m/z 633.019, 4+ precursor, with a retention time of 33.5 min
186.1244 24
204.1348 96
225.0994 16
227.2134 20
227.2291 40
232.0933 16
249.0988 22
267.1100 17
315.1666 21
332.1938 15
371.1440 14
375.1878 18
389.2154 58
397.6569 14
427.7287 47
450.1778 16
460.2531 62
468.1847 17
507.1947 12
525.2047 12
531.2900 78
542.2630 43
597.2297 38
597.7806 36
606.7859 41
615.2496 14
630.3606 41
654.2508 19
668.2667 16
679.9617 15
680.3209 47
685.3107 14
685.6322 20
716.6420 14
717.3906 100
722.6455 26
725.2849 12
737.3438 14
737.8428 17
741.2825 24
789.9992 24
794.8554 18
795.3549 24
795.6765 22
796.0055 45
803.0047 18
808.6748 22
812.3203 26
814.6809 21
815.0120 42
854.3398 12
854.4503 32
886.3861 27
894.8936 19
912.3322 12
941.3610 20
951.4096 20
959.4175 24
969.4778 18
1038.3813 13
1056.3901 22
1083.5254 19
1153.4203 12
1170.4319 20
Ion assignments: 204.1348 y2, 332.1938 y3, 389.2154 y4, 460.2531 y5, 531.2900 y6, 630.3606 y7, 717.3906 y8, 854.4503 y9, 427.7287 y9²⁺, 969.4778 y10, 1083.5254 y11, 542.2630 y11²⁺, 606.7859 y12²⁺, 680.3209 y13²⁺, 737.3438 y14²⁺, 794.8554 y15²⁺, 894.8936 y17²⁺, 959.4175 y18²⁺, 685.6322 y19³⁺, 795.6765 y22³⁺, 814.6809 y23³⁺, 232.0933 b3, 741.2825 b7, 371.1440 b7²⁺, 812.3203 b8, 941.3610 b9, 1056.3901 b10, 1170.4319 b11, 186.1244 y2-H2O, 315.1666 y3-NH3, 597.7806 y12-H2O²⁺, 886.3861 y17-NH3²⁺, 397.6569 b8-H2O²⁺, 1038.3813 b10-H2O, 225.0994 HS internal, 249.0988 HE-H2O internal, 267.1100 HE internal, 468.1847 SDQH internal, 737.8428 y14²⁺ isotope, 795.3549 y15²⁺ isotope, 796.0055 y22³⁺ isotope, 815.0120 y23³⁺ isotope
Interpretation: SGSDQHEAEDNFENDHSVAAGQGK - very strong, 99%
Mods: none; Calculated mass: 2528.0436 Da; Intensity explained: 76%; Backbone bonds with an ion: 21 of 23; Source protein: Uncharacterized protein si:dkey-250d21.1 (si:dkey-250d21.1, A0A8M1RR96); Location: 2326-2349; Organism: Danio rerio; Order not fixed by the main ion series: D4-Q5, G23-K24

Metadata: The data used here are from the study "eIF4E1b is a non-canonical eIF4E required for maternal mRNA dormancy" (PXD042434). Derived from Danio rerio. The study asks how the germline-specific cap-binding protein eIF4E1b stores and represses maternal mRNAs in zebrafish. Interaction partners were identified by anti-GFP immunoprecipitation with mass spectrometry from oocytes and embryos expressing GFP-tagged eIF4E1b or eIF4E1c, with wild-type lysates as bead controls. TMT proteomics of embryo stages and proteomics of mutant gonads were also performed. Proteins were proteolysed with trypsin. MS2 fragmentation method: HCD.